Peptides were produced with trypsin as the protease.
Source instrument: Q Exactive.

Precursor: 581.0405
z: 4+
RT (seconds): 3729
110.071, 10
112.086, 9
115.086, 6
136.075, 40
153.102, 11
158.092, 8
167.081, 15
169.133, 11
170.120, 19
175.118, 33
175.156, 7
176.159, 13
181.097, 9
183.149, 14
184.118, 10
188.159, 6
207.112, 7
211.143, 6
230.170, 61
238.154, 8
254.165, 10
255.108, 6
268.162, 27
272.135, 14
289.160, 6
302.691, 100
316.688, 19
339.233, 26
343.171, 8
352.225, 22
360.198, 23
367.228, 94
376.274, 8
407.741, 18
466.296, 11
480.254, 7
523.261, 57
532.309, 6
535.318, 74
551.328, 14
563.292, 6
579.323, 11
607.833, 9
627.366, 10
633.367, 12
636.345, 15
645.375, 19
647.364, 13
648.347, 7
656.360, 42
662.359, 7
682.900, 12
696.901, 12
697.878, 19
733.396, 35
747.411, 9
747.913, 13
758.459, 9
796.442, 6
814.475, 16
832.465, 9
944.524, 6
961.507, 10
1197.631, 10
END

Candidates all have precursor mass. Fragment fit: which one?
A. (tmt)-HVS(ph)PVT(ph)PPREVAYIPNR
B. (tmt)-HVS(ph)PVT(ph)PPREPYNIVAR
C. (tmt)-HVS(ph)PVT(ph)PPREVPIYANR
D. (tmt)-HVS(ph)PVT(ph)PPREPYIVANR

Final answer: C, (tmt)-HVS(ph)PVT(ph)PPREVPIYANR. Ion matches (b and y): 11 for A, 8 for B, 13 for C and 10 for D.

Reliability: almost certain
Annotation: 175.12 (y1) | 289.16 (y2) | 360.20 (y3) | 523.26 (y4) | 636.35 (y5) | 733.40 (y6) | 832.47 (y7) | 961.51 (y8) | 607.83 (y10(2+)) | 656.36 (y11(2+)) | 367.23 (b1) | 184.12 (b1(2+)) | 466.30 (b2) | 158.09 (y1-NH3) | 272.14 (y2-NH3) | 343.17 (y3-NH3) | 1197.63 (y10-NH3) | 697.88 (y12-H3PO4(2+)) | 747.41 (y13-H3PO4(2+)) | 535.32 (b3-H3PO4) | 268.16 (b3-H3PO4(2+)) | 316.69 (b4-H3PO4(2+)) | 339.23 (a1) | 183.15 (int. PI-CO) | 211.14 (int. PI) | 480.25 (int. PPRE) | 579.32 (int. PPREV) | 110.07 (imm. H) | 112.09 (imm. R-NH3) | 136.08 (imm. Y) | 230.17 (intact tag) | 747.91 (y13-H3PO4(2+) 13C)